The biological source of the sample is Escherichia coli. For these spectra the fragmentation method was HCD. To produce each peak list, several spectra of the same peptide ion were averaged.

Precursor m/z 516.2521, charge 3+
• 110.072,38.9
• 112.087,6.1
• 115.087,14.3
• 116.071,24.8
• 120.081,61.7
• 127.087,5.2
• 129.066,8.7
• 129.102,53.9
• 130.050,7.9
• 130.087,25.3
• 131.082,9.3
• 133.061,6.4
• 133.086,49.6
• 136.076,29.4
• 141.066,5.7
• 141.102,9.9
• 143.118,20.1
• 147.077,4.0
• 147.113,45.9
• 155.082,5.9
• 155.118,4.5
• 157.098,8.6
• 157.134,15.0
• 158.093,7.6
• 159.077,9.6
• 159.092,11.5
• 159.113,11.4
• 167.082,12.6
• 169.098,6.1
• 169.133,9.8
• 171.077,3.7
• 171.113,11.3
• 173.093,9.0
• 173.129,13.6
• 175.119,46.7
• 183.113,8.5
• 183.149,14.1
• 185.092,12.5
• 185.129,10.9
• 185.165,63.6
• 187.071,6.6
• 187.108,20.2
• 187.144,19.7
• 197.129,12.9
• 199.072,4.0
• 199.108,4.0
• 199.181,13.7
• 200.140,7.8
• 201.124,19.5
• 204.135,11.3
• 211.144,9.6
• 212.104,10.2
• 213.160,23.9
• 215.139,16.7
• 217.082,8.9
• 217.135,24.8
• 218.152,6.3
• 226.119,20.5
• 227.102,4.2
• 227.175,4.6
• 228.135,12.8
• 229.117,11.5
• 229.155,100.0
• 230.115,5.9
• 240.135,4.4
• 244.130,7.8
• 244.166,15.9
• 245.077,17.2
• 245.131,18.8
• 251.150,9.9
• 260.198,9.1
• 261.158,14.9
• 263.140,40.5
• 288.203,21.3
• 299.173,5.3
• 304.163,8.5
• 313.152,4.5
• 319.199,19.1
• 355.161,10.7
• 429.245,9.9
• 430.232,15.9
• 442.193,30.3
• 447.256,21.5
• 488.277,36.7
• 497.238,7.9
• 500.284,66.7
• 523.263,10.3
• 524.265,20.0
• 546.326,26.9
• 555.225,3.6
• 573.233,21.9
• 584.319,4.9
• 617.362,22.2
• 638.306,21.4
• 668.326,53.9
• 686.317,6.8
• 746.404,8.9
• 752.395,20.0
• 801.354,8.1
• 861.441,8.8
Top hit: SPQEMLDEAVQTAK
ID confidence: about even
Other possibilities: SPQEMIDEAVQTAK, about even
Labelled peaks for the leading candidate:
129.102	y1-18
130.087	y1-17
147.113	y1
157.098	a2
167.082	b2-18
185.092	b2
200.140	y2-18
201.124	y2-17
218.152	y2
299.173	AVQ internal
313.152	b3
319.199	y3
355.161	PQE internal
429.245	y4-18
430.232	y4-17
442.193	b4
447.256	y4
546.326	y5
555.225	b5-18
573.233	b5
617.362	y6
686.317	b6
746.404	y7
801.354	b7
861.441	y8